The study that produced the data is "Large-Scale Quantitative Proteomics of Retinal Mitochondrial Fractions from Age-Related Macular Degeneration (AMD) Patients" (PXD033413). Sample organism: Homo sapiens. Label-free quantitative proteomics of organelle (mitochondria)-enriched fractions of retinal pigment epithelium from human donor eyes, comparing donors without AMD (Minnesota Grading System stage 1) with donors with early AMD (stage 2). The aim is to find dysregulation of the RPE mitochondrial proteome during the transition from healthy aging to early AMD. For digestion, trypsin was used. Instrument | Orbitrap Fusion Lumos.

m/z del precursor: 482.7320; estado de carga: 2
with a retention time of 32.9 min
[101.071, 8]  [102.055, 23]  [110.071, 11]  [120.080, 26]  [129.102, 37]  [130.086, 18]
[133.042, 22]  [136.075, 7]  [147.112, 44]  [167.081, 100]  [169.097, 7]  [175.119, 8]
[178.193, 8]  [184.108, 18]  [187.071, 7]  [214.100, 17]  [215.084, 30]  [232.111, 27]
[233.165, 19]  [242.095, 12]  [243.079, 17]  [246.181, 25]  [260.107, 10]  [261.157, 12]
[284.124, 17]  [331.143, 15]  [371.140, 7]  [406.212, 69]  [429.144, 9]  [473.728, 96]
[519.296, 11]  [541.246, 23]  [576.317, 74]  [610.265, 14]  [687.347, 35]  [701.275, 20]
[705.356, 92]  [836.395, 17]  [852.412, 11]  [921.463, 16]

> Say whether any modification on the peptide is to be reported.
Yes, it carries carbamidomethylation on C6.

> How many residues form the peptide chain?
The peptide has 8 residues.

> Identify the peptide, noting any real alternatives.
QMEGIC[+57.0215]VK, 0.99

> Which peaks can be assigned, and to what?
a_1 (101.071), imm E (102.055), y_1-H2O (129.102), y_1-NH3 (130.086), imm C(cam) (133.042), y_1 (147.112), int(EG) (187.071), a_2 (232.111), b_2-H2O (242.095), b_2-NH3 (243.079), y_2 (246.181), b_2 (260.107), int(GIC[+57.0215]) (331.143), b_3-H2O (371.140), y_3 (406.212), b_4-NH3 (429.144), prec-H2O++ (473.728), y_4 (519.296), b_5-H2O (541.246), y_5 (576.317), y_6-H2O (687.347), b_6-H2O (701.275), y_6 (705.356), y_7 (836.395)

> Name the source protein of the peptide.
Protein disulfide isomerase CRELD1 (CRELD1, Q96HD1), residues 338 to 345.